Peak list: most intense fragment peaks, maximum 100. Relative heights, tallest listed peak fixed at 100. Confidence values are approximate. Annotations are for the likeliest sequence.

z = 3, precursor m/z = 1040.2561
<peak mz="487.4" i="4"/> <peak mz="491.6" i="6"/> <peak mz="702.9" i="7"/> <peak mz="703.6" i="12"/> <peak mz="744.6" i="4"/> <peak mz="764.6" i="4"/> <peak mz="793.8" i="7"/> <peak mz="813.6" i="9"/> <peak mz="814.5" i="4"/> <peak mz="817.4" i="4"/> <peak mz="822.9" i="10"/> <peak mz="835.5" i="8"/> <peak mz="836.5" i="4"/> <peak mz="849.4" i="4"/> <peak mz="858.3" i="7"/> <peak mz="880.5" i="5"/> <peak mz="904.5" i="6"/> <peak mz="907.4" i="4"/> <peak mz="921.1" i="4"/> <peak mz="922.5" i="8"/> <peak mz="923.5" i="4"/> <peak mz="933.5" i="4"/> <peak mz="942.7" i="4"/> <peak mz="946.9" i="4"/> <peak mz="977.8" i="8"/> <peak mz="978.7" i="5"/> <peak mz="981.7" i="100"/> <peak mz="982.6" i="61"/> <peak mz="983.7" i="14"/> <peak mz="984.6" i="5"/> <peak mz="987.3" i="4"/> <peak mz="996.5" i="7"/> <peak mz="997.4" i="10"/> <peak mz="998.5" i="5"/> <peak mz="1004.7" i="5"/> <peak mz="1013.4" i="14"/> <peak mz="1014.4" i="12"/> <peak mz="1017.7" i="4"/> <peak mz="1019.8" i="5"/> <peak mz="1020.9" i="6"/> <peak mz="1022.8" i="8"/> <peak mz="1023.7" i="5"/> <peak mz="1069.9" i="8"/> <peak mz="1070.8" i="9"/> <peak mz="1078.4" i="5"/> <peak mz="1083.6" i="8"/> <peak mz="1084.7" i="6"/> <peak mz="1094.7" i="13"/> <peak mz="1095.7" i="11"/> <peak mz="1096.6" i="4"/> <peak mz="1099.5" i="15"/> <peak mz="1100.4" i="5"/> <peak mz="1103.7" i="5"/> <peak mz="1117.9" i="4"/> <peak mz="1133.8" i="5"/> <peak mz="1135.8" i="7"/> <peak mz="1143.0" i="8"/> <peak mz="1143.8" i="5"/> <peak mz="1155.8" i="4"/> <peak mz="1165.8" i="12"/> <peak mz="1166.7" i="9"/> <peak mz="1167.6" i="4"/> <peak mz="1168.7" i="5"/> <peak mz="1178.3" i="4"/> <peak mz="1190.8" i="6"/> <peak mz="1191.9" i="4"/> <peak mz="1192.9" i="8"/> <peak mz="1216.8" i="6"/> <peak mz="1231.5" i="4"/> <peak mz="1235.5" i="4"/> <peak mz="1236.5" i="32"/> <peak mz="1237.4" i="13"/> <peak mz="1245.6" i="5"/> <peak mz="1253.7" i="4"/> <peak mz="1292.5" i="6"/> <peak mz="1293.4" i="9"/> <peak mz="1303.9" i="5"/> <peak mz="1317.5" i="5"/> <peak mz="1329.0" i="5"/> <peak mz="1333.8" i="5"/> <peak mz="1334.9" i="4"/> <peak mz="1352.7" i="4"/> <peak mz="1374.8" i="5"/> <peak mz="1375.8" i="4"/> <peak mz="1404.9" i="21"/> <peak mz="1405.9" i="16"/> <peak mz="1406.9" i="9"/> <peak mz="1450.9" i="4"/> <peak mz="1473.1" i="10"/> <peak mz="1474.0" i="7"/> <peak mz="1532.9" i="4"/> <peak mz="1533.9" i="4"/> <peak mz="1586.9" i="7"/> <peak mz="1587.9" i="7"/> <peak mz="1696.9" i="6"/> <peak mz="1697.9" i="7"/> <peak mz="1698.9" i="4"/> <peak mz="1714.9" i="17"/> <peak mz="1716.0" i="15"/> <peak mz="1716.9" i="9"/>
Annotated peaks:
487.4  y4
813.6  y8
981.7  y10 +PA
1094.7  y11 +L
1165.8  y12 +A
1404.9  y15 +PAA
1532.9  y17 +GA
1099.5  y23++
1143.0  y24++ +S
1178.3  y25++ +A
764.6  b7
835.5  b8 +A
922.5  b9 +S
1374.8  b13
1586.9  b15 +LV
822.9  b16++ +G
1714.9  b17 +A
1013.4  b21++
1069.9  b22++ +L
1473.1  b31++
817.4  b8-H2O
904.5  b9-H2O
814.5  y8 M+1
836.5  b8 M+1
923.5  b9 M+1
982.6  y10 M+1
1095.7  y11 M+1
1166.7  y12 M+1
1375.8  b13 M+1
1405.9  y15 M+1
1533.9  y17 M+1
1587.9  b15 M+1
1716.0  b17 M+1
Interpretation: LYSLESAASPLLELVGAPAAALPAGGVLAQIR
Estimated probability: 0.90
Modified residues: none; Mass error: +0.9 ppm; Backbone bonds with an ion: 13 of 31; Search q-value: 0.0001; Source protein: Pherophorin domain-containing protein (CHLRE_10g452250v5, A8I011); Position in protein: 359-390; Organism: Chlamydomonas reinhardtii

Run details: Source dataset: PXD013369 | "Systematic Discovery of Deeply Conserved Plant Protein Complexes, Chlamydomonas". Taxon: Chlamydomonas reinhardtii. Sample conditions: run type: fraction series; material: whole cells; fraction: 50. For digestion, trypsin was used. Which fragmentation method? CID. Fragment tolerance: 0.5 m/z.